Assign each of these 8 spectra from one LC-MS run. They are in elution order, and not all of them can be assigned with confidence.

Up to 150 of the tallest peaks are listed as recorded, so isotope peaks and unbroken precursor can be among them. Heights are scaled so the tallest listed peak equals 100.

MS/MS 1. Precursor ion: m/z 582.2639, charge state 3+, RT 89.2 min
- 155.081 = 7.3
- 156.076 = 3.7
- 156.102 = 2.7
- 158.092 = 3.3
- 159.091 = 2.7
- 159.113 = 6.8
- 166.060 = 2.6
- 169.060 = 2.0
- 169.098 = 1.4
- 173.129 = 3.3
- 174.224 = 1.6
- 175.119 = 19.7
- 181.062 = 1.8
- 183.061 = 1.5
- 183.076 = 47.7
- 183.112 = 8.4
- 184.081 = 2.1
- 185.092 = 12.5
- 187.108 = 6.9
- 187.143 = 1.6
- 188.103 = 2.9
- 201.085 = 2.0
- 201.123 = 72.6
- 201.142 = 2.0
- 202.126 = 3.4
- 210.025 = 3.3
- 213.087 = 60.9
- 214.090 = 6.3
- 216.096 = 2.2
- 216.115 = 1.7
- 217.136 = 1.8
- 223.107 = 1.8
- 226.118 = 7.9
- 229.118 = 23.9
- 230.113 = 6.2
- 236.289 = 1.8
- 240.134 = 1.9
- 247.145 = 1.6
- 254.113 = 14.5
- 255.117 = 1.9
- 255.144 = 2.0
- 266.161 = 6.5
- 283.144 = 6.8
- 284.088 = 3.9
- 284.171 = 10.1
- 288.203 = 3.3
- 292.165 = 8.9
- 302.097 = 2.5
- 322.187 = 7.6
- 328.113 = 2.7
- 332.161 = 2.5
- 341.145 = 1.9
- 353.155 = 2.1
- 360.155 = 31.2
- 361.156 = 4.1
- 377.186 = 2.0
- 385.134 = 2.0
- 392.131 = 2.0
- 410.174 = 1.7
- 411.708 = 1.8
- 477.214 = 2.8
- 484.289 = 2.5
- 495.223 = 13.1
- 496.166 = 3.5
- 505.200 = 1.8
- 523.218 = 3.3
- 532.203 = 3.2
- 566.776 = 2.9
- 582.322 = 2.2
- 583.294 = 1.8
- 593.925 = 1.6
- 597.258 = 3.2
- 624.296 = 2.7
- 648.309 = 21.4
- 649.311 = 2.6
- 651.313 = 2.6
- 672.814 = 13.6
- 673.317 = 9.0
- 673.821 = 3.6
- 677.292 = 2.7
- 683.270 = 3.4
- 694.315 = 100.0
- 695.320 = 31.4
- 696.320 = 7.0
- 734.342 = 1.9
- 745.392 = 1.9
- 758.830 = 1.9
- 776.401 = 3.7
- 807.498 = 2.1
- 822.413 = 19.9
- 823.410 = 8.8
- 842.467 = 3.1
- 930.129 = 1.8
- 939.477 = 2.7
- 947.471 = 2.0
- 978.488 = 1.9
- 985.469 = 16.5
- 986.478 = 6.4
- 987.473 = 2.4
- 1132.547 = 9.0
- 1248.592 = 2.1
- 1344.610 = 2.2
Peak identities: internal-PG (155.081), y1-NH3+ (158.092), y1+ (175.119), internal-DP-CO (185.092), a2+ (201.123), a2+ isotope (202.126), internal-DP (213.087), internal-DP isotope (214.090), b2+ (229.118), internal-EGD-H2O (284.088), internal-YK (292.165), internal-EGD (302.097), internal-DPD (328.113), internal-PDF (360.155), internal-PDF isotope (361.156), internal-GDPD (385.134), y7++ (411.708), y4-NH3+ (523.218), y9++ (566.776), y5+ (597.258), y10++ (624.296), internal-PDFYK (651.313), y11++ (672.814), y11++ isotope (673.317), y11++ 2nd isotope (673.821), y6-NH3+ (677.292), y6+ (694.315), y6+ isotope (695.320), y6+ 2nd isotope (696.320), y13++ (758.830), y7+ (822.413), y7+ isotope (823.410), y8+ (985.469), y8+ isotope (986.478), y8+ 2nd isotope (987.473), y9+ (1132.547), y11+ (1344.610)
Candidate sequences:
* VEGDPDFYKPGS[Formyl]SYR (45%)
* VEGDPDFYKPGSS[Formyl]YR (45%)

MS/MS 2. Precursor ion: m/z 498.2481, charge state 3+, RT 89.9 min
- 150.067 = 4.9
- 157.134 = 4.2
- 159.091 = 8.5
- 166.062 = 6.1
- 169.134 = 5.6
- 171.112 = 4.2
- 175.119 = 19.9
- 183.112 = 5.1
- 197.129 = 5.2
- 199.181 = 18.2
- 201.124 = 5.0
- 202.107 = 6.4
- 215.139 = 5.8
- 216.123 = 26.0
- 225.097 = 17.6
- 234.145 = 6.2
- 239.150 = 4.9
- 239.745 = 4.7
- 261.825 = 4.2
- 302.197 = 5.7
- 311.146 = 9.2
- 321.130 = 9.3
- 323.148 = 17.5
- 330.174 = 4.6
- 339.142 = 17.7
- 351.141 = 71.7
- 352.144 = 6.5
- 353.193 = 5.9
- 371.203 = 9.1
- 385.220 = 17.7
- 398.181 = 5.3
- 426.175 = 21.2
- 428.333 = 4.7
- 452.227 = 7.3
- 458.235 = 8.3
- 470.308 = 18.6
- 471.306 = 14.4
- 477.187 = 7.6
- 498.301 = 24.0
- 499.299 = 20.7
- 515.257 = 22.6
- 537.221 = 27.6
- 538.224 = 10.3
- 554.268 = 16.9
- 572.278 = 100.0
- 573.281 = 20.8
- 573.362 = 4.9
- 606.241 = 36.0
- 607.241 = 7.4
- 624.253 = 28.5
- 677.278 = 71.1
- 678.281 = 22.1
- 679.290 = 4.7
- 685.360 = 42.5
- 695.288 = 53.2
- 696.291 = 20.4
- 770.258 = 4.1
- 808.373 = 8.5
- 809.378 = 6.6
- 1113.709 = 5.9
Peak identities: immonium W (159.091), internal-IG (171.112), internal-SH (225.097), y2+ (234.145), a3+ (323.148), b6-H2O++ (339.142), b3+ (351.141), b3+ isotope (352.144), y3-H2O+ (353.193), y3+ (371.203), b8-H2O++ (452.227), y4+ (458.235), y5+ (515.257), b4+ (537.221), b4+ isotope (538.224), y6-H2O+ (554.268), y6+ (572.278), y6+ isotope (573.281), b5-H2O+ (606.241), b5-H2O+ isotope (607.241), b5+ (624.253), b6-H2O+ (677.278), b6-H2O+ isotope (678.281), b6-H2O+ 2nd isotope (679.290), y7+ (685.360), b6+ (695.288), b6+ isotope (696.291), b7+ (808.373), b7+ isotope (809.378)
Candidate sequences:
* [Formyl]-ANHWSAIIGGSHSK (90%)

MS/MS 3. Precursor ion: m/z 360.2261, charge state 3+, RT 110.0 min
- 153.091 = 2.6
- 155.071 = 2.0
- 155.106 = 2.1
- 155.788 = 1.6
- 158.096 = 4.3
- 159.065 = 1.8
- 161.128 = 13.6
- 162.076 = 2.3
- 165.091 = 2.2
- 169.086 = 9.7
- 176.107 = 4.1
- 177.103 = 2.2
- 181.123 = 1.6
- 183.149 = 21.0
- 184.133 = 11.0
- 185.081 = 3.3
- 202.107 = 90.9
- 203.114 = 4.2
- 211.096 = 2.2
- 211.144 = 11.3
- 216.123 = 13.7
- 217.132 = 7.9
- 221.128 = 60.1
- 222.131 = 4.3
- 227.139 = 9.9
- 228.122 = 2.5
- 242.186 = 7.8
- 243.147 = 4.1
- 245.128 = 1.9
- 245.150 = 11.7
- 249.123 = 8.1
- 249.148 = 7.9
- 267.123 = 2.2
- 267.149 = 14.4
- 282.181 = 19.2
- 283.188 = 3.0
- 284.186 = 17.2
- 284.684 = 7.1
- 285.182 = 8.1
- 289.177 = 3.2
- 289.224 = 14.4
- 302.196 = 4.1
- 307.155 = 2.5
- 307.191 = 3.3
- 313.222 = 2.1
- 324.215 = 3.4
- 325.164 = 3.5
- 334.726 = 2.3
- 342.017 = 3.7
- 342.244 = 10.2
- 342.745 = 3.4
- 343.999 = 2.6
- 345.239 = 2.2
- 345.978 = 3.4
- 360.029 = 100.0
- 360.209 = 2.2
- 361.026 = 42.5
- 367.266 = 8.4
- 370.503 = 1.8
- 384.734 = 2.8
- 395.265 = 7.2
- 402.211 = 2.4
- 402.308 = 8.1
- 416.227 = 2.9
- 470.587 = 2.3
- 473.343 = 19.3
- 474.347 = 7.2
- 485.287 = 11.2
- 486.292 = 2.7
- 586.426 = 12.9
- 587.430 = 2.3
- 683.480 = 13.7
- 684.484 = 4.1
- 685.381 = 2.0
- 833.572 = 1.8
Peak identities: y1+ (161.128), a2+ (221.128), a2+ isotope (222.131), b2+ (249.123), internal-PLA (282.181), internal-PLA isotope (283.188), y2+ (289.224), internal-ALK (313.222), y6++ (342.244), y6++ isotope (342.745), internal-PLAL (395.265), y3+ (402.308), y4+ (473.343), y4+ isotope (474.347), y5+ (586.426), y5+ isotope (587.430), y6+ (683.480), y6+ isotope (684.484)
Candidate sequences:
* TFFPLALKK[Methyl] (50%)
* TFFPLALK[Methyl]K (35%)

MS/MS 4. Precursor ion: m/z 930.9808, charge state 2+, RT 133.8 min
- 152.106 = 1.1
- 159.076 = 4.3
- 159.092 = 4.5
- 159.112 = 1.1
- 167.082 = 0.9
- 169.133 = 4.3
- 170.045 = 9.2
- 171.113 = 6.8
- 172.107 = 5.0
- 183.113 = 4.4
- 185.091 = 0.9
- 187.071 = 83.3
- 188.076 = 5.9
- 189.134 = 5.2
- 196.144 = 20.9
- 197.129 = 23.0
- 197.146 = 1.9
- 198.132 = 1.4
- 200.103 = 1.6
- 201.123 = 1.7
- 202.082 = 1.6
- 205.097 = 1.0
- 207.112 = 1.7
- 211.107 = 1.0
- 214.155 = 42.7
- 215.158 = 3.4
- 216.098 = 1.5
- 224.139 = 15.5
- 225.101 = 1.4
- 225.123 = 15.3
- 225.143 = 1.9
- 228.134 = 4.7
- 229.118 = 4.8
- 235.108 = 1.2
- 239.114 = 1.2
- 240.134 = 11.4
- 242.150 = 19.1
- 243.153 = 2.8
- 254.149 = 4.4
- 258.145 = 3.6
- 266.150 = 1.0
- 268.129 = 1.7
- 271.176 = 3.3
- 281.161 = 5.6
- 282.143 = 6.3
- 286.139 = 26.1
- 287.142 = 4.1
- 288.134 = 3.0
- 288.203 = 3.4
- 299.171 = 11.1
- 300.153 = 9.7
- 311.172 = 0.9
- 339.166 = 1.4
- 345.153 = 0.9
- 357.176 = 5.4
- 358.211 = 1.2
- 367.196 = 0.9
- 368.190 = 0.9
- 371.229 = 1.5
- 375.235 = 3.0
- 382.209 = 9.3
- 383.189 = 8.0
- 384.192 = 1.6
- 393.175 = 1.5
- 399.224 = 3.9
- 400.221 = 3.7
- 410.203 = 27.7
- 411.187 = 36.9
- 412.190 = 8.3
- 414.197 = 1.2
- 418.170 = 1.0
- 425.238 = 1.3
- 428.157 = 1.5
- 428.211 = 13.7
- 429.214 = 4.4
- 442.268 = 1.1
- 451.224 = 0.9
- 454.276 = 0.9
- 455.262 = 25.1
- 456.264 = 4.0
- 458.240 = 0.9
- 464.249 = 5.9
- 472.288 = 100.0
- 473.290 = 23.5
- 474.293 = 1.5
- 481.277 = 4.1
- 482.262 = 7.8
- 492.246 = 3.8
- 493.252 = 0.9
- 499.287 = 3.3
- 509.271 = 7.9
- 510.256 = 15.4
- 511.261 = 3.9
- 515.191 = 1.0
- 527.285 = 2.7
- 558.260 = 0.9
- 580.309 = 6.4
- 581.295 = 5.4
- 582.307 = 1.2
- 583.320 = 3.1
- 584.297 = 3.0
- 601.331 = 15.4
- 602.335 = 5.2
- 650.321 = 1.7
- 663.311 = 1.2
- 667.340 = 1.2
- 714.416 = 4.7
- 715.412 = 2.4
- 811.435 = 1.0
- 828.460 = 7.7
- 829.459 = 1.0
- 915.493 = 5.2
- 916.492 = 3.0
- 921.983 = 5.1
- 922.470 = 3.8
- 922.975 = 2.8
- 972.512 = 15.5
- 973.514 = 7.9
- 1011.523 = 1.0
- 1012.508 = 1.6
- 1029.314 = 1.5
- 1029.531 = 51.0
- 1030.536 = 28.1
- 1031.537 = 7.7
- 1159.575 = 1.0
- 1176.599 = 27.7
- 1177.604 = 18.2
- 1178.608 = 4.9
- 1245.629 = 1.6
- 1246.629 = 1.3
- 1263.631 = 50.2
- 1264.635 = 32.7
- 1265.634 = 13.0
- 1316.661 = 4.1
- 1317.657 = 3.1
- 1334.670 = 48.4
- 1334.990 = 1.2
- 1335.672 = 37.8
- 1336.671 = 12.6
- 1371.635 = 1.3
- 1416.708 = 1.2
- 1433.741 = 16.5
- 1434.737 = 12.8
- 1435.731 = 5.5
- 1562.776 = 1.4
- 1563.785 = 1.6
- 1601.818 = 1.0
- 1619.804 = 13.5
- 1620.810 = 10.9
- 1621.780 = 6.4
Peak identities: internal-AS (159.076), internal-PS-H2O (167.082), internal-LG (171.113), y1-NH3+ (172.107), internal-PS (185.091), internal-GE (187.071), internal-GE isotope (188.076), y1+ (189.134), internal-EV-CO (201.123), internal-SN (202.082), internal-FG (205.097), internal-SF-CO (207.112), internal-EV-H2O (211.107), a2+ (214.155), a2+ isotope (215.158), b2-H2O+ (224.139), b2-NH3+ (225.123), b2-H2O+ isotope (225.143), internal-NI (228.134), internal-EV (229.118), internal-SF (235.108), internal-VAS-H2O (240.134), b2+ (242.150), b2+ isotope (243.153), internal-VAS (258.145), internal-GEV-H2O (268.129), a3+ (271.176), b3-H2O+ (281.161), b3-NH3+ (282.143), internal-GEV (286.139), internal-GEV isotope (287.142), y2+ (288.203), b3+ (299.171), internal-LGE (300.153), internal-NIE-H2O (339.166), internal-NIE (357.176), y3-NH3+ (358.211), y3+ (375.235), internal-LGEV (399.224), a4+ (400.221), b4-H2O+ (410.203), b4-NH3+ (411.187), b4-NH3+ isotope (412.190), b4+ (428.211), b4+ isotope (429.214), y4-H2O+ (454.276), y4-NH3+ (455.262), y4-NH3+ isotope (456.264), y4+ (472.288), y4+ isotope (473.290), y4+ 2nd isotope (474.293), a5+ (499.287), b5-H2O+ (509.271), b5-NH3+ (510.256), b5-NH3+ isotope (511.261), b5+ (527.285), b6-H2O+ (580.309), b6-NH3+ (581.295), y5-H2O+ (583.320), y5+ (601.331), y5+ isotope (602.335), b7-H2O+ (667.340), y6+ (714.416), y6+ isotope (715.412), y7-NH3+ (811.435), y7+ (828.460), y7+ isotope (829.459), y8+ (915.493), y8+ isotope (916.492), prec-NH3++ (922.470), prec-NH3++ isotope (922.975), y9+ (972.512), y9+ isotope (973.514), y10-H2O+ (1011.523), y10-NH3+ (1012.508), y10+ (1029.531), y10+ isotope (1030.536), y10+ 2nd isotope (1031.537), y11-NH3+ (1159.575), y11+ (1176.599), y11+ isotope (1177.604), y11+ 2nd isotope (1178.608), y12-H2O+ (1245.629), y12-H2O+ isotope (1246.629), y12+ (1263.631), y12+ isotope (1264.635), y12+ 2nd isotope (1265.634), y13-H2O+ (1316.661), y13-H2O+ isotope (1317.657), y13+ (1334.670), y13+ isotope (1335.672), y13+ 2nd isotope (1336.671), y14-NH3+ (1416.708), y14+ (1433.741), y14+ isotope (1434.737), y14+ 2nd isotope (1435.731), y15+ (1562.776), y15+ isotope (1563.785), y16+ (1619.804), y16+ isotope (1620.810)
Candidate sequences:
* QLGEVASFGGSNIEPSVR[Methyl] (90%)

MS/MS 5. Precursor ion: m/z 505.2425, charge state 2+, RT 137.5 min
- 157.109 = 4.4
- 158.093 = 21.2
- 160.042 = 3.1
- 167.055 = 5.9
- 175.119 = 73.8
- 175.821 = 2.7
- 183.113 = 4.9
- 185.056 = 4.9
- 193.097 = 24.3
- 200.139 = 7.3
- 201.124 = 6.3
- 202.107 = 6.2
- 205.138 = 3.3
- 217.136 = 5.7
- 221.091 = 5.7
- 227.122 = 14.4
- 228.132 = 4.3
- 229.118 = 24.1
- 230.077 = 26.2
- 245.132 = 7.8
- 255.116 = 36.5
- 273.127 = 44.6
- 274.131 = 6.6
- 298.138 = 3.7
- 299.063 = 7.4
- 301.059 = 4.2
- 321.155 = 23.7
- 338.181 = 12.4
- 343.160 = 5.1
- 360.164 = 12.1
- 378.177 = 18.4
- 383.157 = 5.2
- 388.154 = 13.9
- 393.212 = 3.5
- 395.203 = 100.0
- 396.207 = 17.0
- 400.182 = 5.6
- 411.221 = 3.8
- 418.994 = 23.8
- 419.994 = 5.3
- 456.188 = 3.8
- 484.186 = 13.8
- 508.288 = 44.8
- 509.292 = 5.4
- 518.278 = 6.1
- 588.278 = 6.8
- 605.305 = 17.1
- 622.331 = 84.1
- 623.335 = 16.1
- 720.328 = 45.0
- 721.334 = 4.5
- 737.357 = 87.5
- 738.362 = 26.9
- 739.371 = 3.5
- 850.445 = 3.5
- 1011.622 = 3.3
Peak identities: y1-H2O+ (157.109), y1-NH3+ (158.093), b1+ (160.042), y1+ (175.119), internal-GY-CO (193.097), internal-NL-CO (200.139), internal-LD-CO (201.124), internal-GY (221.091), internal-NL (228.132), internal-LD (229.118), internal-DN (230.077), a2+ (245.132), b2-H2O+ (255.116), b2+ (273.127), b2+ isotope (274.131), y2-NH3+ (321.155), y2+ (338.181), internal-LDN (343.160), y3-NH3+ (378.177), b3+ (388.154), y3+ (395.203), y3+ isotope (396.207), internal-DNLG (400.182), b4-H2O+ (484.186), y4+ (508.288), y4+ isotope (509.292), y5-NH3+ (605.305), y5+ (622.331), y5+ isotope (623.335), y6-NH3+ (720.328), y6-NH3+ isotope (721.334), y6+ (737.357), y6+ isotope (738.362), y6+ 2nd isotope (739.371), y7+ (850.445)
Candidate sequences:
* [Formyl]-MLDNLGYR (90%)

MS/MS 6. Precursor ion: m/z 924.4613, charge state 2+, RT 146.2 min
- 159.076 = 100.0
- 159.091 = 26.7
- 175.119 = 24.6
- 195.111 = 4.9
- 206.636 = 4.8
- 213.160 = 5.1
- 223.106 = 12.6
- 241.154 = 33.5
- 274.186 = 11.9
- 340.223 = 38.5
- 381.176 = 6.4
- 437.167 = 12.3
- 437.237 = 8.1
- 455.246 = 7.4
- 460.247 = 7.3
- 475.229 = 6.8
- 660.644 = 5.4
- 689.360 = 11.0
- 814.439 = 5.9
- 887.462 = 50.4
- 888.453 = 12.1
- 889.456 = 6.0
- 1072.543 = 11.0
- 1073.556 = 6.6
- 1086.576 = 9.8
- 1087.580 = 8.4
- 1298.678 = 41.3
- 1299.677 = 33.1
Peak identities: y1+ (175.119), a2+ (213.160), b2+ (241.154), y2+ (274.186), b3+ (340.223), internal-DSSF (437.167), b4-H2O+ (437.237), b4+ (455.246), y4+ (460.247), y6+ (689.360), y8+ (887.462), y10+ (1072.543)
Candidate sequences:
* [Formyl]-VLVDSSFGQPTTQGEVR (90%)

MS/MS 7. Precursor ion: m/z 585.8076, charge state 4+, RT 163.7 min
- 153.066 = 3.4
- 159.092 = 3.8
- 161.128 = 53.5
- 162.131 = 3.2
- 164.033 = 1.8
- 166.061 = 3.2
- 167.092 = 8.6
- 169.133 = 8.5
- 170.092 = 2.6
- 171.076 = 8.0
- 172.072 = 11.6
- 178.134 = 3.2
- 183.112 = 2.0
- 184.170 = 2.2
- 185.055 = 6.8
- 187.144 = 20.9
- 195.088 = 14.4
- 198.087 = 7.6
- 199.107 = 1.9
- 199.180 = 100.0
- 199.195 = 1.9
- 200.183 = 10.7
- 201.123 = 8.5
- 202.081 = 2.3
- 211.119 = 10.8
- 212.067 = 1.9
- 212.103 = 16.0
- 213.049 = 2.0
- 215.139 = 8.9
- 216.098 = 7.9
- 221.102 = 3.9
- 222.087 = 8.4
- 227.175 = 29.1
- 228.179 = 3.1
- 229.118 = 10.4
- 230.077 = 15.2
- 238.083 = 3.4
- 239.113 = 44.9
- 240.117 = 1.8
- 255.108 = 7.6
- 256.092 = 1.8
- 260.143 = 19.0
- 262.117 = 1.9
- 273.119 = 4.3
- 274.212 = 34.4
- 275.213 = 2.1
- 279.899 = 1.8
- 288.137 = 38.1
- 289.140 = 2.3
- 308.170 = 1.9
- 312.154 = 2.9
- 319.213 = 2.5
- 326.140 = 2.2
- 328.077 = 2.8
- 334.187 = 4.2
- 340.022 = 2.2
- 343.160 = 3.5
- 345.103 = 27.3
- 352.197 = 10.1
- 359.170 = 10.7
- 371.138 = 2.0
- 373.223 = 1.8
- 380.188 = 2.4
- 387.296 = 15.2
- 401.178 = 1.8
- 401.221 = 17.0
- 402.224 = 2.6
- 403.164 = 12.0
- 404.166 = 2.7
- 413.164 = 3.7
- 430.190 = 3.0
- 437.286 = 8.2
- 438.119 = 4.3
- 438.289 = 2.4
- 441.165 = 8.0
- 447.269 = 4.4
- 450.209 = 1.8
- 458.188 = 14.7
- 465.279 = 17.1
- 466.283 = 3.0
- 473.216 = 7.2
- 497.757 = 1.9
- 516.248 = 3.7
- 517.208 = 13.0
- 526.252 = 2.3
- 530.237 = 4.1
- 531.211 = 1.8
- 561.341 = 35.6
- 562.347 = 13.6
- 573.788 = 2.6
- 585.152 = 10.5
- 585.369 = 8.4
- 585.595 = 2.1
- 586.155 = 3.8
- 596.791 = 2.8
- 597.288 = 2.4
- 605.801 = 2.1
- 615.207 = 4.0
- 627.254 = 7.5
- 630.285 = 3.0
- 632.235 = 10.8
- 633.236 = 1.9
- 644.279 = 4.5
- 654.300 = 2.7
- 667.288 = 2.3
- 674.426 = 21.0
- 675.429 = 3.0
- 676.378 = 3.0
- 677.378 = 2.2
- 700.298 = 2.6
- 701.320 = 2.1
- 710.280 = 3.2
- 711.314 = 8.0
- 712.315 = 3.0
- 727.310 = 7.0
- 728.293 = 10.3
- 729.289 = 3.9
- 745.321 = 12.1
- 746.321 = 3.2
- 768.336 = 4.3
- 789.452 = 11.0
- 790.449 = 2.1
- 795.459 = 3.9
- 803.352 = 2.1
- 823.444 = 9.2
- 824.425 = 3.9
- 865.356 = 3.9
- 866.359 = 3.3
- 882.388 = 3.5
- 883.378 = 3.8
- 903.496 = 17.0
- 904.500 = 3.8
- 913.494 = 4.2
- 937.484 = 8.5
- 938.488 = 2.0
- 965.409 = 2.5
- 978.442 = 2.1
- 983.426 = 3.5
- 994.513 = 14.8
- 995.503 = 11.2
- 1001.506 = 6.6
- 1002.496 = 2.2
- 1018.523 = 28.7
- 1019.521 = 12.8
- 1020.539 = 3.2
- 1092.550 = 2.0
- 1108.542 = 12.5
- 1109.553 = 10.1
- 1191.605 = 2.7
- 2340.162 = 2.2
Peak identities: y3++ (187.144), a2+ (199.180), a2+ isotope (200.183), b2+ (227.175), b2+ isotope (228.179), internal-GNT-H2O (255.108), internal-GNT (273.119), internal-ITH-H2O (334.187), internal-LDN (343.160), internal-DND (345.103), internal-ITH (352.197), internal-PNF (359.170), a4+ (437.286), a4+ isotope (438.289), b4-H2O+ (447.269), internal-THPN (450.209), internal-LDND (458.188), b4+ (465.279), b4+ isotope (466.283), internal-PNFN (473.216), b9++ (497.757), internal-PNFNG (530.237), y4+ (561.341), y4+ isotope (562.347), b11-NH3++ (596.791), b11-NH3++ isotope (597.288), internal-PNFNGN (644.279), y5+ (674.426), y5+ isotope (675.429), b6+ (676.378), b6+ isotope (677.378), y6+ (789.452), y6+ isotope (790.449), b7+ (823.444), y7+ (903.496), y7+ isotope (904.500), b8+ (937.484), b8+ isotope (938.488), b9+ (994.513), y8-NH3+ (1001.506), y8+ (1018.523), y8+ isotope (1019.521), b10+ (1108.542), b10+ isotope (1109.553)
Candidate sequences:
* IITHPNFNGNTLDNDIM[Carbamidomethyl]LIK (85%)

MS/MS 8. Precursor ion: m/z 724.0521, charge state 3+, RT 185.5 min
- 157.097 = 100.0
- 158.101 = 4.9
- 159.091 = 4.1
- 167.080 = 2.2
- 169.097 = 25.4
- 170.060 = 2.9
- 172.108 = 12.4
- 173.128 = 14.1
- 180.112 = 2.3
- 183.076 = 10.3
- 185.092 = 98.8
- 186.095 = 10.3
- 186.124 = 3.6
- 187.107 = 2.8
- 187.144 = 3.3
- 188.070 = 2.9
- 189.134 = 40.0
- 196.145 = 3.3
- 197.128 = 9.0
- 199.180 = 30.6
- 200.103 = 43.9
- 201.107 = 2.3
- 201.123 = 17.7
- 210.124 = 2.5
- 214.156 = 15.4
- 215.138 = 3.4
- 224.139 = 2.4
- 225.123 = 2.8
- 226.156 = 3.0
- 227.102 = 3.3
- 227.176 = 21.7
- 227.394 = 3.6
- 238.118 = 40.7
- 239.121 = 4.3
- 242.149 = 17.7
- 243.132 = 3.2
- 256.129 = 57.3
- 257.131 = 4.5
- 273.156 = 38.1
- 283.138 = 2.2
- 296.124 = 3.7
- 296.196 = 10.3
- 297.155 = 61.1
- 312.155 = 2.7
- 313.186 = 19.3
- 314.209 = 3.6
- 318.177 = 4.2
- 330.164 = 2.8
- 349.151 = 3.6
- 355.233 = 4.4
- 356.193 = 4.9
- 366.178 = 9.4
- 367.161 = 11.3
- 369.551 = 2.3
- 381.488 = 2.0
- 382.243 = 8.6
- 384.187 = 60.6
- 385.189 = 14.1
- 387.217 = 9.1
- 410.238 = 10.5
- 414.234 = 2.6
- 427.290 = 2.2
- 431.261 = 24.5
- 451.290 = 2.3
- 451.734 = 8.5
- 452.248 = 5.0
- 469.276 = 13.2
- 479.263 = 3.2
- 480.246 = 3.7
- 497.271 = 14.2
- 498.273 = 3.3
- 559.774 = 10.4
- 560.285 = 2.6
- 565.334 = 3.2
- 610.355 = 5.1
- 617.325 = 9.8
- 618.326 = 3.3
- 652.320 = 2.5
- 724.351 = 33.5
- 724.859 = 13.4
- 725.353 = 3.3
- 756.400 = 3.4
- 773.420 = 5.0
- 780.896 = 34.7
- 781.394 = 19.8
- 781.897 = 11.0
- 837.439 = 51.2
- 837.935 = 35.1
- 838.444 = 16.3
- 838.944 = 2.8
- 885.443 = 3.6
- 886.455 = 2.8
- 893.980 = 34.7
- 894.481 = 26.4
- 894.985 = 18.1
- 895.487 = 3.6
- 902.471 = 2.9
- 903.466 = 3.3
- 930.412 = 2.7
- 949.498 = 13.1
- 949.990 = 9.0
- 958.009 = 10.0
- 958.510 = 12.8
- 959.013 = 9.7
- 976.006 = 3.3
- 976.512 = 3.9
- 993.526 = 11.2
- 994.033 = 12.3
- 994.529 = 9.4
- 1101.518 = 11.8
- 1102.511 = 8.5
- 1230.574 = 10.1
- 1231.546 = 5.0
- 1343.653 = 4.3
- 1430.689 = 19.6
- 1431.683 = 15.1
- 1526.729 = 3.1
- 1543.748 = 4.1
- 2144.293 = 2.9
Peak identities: a2+ (157.097), a2+ isotope (158.101), b2-H2O+ (167.080), internal-PA (169.097), y1-NH3+ (172.108), internal-IS-CO (173.128), b2+ (185.092), b2+ isotope (186.095), y1+ (189.134), internal-IL-CO (199.180), internal-AQ (200.103), internal-AQ isotope (201.107), internal-IS (201.123), internal-QI-CO (214.156), internal-LE-CO (215.138), internal-LE-H2O (225.123), internal-IL (227.176), b3-H2O+ (238.118), b3-H2O+ isotope (239.121), internal-QI (242.149), internal-LE (243.132), b3+ (256.129), b3+ isotope (257.131), internal-LIS-H2O (296.196), internal-PAQ (297.155), internal-SLE-H2O (312.155), internal-AQI (313.186), internal-LIS (314.209), y2+ (318.177), internal-SLE (330.164), internal-QIL (355.233), a4+ (356.193), b4-H2O+ (366.178), b4-NH3+ (367.161), b4+ (384.187), b4+ isotope (385.189), y6++ (387.217), internal-PAQI (410.238), y3-NH3+ (414.234), internal-ILIS (427.290), y3+ (431.261), y7++ (451.734), a5+ (469.276), b5-H2O+ (479.263), b5-NH3+ (480.246), b5+ (497.271), b5+ isotope (498.273), y9++ (559.774), b6+ (610.355), y5+ (617.325), y5+ isotope (618.326), y6-NH3+ (756.400), y6+ (773.420), y13++ (780.896), y13++ isotope (781.394), y13++ 2nd isotope (781.897), y14++ (837.439), y14++ isotope (837.935), y14++ 2nd isotope (838.444), y14++ 3rd isotope (838.944), y7-NH3+ (885.443), y15++ (893.980), y15++ isotope (894.481), y15++ 2nd isotope (894.985), y15++ 3rd isotope (895.487), y7+ (902.471), y16-NH3++ (949.498), y16++ (958.009), y16++ isotope (958.510), y16++ 2nd isotope (959.013), y17++ (993.526), y17++ isotope (994.033), y17++ 2nd isotope (994.529), y9-NH3+ (1101.518), y11-NH3+ (1343.653), y13-NH3+ (1543.748)
Candidate sequences:
* SPAQILISLESEERGELER[Methyl] (90%)

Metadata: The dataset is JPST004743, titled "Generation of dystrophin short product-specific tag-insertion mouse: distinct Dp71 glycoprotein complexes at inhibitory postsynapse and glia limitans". Species: Mus musculus. The peptides come from proteins digested with trypsin. Instrument: Q Exactive, HCD.